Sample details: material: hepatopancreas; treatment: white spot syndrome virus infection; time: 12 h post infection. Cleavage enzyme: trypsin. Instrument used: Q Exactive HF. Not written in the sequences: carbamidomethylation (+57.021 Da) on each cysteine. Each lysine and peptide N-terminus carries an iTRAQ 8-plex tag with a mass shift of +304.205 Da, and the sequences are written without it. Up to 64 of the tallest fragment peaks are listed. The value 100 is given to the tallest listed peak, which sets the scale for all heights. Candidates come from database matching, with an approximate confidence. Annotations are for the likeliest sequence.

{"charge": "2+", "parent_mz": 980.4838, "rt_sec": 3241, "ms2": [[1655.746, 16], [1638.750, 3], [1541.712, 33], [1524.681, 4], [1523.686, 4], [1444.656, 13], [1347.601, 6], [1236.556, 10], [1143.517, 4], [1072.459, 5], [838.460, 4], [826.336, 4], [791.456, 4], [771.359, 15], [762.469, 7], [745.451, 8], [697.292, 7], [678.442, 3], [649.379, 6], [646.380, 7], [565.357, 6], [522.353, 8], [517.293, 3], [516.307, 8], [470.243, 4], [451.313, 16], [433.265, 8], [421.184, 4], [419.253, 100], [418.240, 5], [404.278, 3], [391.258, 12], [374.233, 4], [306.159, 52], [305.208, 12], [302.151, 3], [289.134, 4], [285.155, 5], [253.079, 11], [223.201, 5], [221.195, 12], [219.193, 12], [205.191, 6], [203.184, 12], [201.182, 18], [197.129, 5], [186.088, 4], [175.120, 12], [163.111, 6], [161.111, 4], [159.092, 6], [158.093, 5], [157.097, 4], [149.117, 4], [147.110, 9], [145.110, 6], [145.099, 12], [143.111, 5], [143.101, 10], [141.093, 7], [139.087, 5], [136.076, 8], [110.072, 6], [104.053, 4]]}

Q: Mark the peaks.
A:
- b1, 419.253
- y2, 306.159
- y13, 1541.712
- y13++, 771.359
- y12, 1444.656
- a1, 391.258
- y1, 175.120
- b2, 516.307
- y5, 697.292
- y11, 1347.601
- y8, 1072.459
- y1-NH3, 158.093
- y9, 1143.517
- immonium M, 104.053
- y6, 826.336
- y13-NH3, 1524.681
- y13-H2O, 1523.686
- y3, 421.184
- y2-NH3, 289.134
- int. PGF, 302.151

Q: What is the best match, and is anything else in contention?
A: NPPGFAFVEFEDMR [firm, 99%]

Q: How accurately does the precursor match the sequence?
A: The deviation from the calculated m/z of 980.4824 is +1.4 ppm.

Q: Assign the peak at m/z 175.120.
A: The signal at m/z 175.120 corresponds to y1, namely the last residue (R), charge 1+.

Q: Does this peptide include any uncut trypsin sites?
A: The peptide contains none.